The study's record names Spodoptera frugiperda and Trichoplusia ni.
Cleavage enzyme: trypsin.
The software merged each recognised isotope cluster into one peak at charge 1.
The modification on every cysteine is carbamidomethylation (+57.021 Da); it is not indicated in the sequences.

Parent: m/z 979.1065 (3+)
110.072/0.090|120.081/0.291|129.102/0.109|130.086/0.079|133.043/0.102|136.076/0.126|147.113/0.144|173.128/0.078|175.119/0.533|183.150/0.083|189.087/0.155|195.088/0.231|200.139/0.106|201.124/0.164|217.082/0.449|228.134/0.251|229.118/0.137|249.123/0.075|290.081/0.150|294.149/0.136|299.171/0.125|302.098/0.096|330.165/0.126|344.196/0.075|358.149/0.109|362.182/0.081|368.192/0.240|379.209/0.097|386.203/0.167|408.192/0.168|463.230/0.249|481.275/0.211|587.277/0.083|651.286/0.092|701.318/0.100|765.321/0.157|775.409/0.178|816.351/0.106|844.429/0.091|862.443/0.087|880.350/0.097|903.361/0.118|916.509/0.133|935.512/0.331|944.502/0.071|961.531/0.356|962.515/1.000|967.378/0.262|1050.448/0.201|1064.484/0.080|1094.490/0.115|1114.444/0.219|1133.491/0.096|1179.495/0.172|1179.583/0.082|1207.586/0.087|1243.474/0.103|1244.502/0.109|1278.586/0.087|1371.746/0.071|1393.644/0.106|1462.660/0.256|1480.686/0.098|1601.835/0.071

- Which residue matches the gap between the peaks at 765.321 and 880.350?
  Measured gap 115.029 versus residue mass 115.027: a match to aspartate (D).

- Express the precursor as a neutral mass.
  Neutral mass: 2934.298 Da; formula: (m/z − 1.00728) × 3.

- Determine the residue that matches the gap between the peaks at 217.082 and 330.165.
  The spacing of 113.083 matches leucine or isoleucine (L/I), whose residue mass is 113.084.

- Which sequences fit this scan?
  {"SEICEPIHQLADSLVEFSDNNENM[Oxidation]K": 0.99}

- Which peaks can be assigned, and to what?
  [(110.072, "H immonium"), (120.081, "F immonium"), (129.102, "y1-H2O"), (130.086, "y1-NH3"), (133.043, "C(cam) immonium"), (147.113, "y1"), (189.087, "a2"), (217.082, "b2"), (294.149, "y2"), (330.165, "b3"), (344.196, "y3-CH4SO"), (379.209, "internal IHQ"), (408.192, "y3"), (587.277, "y5-CH4SO"), (651.286, "y5"), (701.318, "y6-CH4SO"), (765.321, "y6"), (816.351, "y7-CH4SO"), (880.350, "y7"), (967.378, "y8"), (1050.448, "y9-CH4SO"), (1094.490, "b9"), (1114.444, "y9"), (1179.495, "y10-CH4SO"), (1179.583, "a10"), (1207.586, "b10"), (1243.474, "y10"), (1393.644, "b12"), (1462.660, "b13-H2O"), (1480.686, "b13")]

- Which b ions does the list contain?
  b2, b3, b9, b10, b12 and b13.

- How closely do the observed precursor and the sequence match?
  Computed m/z 979.1077, giving -1.2 ppm error.

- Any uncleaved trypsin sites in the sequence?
  Zero missed sites.